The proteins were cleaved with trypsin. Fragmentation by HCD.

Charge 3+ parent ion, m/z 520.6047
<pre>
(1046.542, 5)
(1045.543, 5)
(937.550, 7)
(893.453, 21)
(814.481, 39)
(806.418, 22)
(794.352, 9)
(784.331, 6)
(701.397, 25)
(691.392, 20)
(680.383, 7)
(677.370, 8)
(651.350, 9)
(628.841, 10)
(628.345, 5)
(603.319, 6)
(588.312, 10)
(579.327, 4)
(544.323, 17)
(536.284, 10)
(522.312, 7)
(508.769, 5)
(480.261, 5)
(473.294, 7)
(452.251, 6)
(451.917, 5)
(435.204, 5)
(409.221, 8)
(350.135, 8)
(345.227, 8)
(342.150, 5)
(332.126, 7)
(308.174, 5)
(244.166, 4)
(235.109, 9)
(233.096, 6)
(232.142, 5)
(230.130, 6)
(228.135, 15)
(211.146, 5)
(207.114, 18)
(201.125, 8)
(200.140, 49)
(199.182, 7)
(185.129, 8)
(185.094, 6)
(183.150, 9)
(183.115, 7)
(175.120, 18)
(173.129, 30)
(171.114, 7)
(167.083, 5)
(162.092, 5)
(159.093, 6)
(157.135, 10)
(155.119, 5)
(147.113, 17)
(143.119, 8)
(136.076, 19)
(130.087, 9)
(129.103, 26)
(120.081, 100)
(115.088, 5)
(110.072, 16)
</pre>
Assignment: EMVALAGAHTVGFTR (probable, 90%)
Modified residues: none
Precursor error: -0.2 ppm
Explained intensity: 23%
Bond coverage: 6 of 14
Observed mass: 1558.792 Da
Matched peaks: 175.120 [y1], 480.261 [y4], 579.327 [y5], 680.383 [y6], 409.221 [y7++], 508.769 [y10++], 342.150 [b3-H2O], 233.096 [a2], 110.072 [H immonium], 120.081 [F immonium]
Probably co-isolated: FSDFAQLGR/2 at m/z 520.76, with 232.142 [y2], 235.109 [b2], 345.227 [y3], 350.135 [b3], 544.323 [y5], 691.392 [y6], 806.418 [y7], 893.453 [y8]